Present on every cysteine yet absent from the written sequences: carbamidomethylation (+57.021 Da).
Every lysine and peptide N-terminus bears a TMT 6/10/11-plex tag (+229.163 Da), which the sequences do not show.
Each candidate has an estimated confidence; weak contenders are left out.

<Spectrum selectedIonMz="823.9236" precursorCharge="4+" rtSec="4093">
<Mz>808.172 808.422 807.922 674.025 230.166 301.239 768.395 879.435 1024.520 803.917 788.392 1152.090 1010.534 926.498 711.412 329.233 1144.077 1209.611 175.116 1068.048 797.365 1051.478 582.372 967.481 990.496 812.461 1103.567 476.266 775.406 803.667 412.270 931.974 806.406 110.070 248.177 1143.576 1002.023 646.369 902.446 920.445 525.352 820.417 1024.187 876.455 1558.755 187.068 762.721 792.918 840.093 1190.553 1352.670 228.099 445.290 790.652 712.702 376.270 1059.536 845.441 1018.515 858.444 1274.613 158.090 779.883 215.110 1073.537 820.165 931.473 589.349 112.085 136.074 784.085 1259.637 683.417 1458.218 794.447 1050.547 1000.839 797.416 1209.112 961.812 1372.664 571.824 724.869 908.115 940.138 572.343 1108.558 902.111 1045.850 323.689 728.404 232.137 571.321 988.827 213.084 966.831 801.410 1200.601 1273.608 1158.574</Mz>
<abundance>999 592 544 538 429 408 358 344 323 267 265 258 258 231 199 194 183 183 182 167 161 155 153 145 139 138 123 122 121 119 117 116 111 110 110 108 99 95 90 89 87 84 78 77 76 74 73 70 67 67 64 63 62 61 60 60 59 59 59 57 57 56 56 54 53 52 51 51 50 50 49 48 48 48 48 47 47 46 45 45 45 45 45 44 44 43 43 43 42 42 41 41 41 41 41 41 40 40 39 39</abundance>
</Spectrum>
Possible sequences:
#1 VM[Oxidation]LGETNPADSKPGTIRGDFCIQVGR (confident, 99%)
Mods: oxidation on M2
Monoisotopic mass: 3291.7110 Da
Explained intensity: 73%
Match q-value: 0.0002
Observed mass: 3291.665 Da
Stretches of unproven order: S11-K12, P13-R17, G18-D19, F20-C21, I22-V24
Assignments: 175.116: y1, 232.137: y2, 572.343: y5, 879.435: y7, 1051.478: y9, 788.392: y14++, 1010.534: y16++, 674.025: y16+++, 1068.048: y17++, 1103.567: y18++, 1152.090: y19++, 768.395: y19+++, 1209.112: y20++, 806.406: y20+++, 1259.637: y21++, 840.093: y21+++, 1352.670: y23++, 902.111: y23+++, 988.827: y25+++, 329.233: b1, 476.266: b2, 589.349: b3, 646.369: b4, 775.406: b5, 876.455: b6, 990.496: b7, 1158.574: b9, 1273.608: b10, 158.090: y1-NH3, 215.110: y2-NH3, 1190.553: y10-NH3, 1558.755: y14-NH3, 779.883: y14-NH3++, 1002.023: y16-NH3++, 1059.536: y17-NH3++, 1143.576: y19-NH3++, 1200.601: y20-NH3++, 412.270: b2-CH4SO, 525.352: b3-CH4SO, 582.372: b4-CH4SO, 711.412: b5-CH4SO, 812.461: b6-CH4SO, 858.444: b6-H2O, 926.498: b7-CH4SO, 1209.611: b10-CH4SO, 301.239: a1, 807.922: precursor-CH4SO++++, 728.404: PADSK internal, 112.085: Imm-R-NH3, 230.166: cleaved tag, 808.172: precursor-CH4SO++++ iso1, 808.422: precursor-CH4SO++++ iso2, 902.446: y23+++ iso1, 1144.077: y19-NH3++ iso1, 1274.613: b10 iso1

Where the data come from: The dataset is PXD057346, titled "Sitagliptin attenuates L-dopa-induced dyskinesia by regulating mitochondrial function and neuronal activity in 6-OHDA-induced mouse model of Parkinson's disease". The specimen is from Mus musculus. The sample: run type: fraction series; material: striatum; mixed conditions: vehicle + L-dopa and sitagliptin + L-dopa; fraction: fraction 09. Proteins were digested with trypsin. The spectra come from Orbitrap Exploris 240, and fragmentation was by HCD.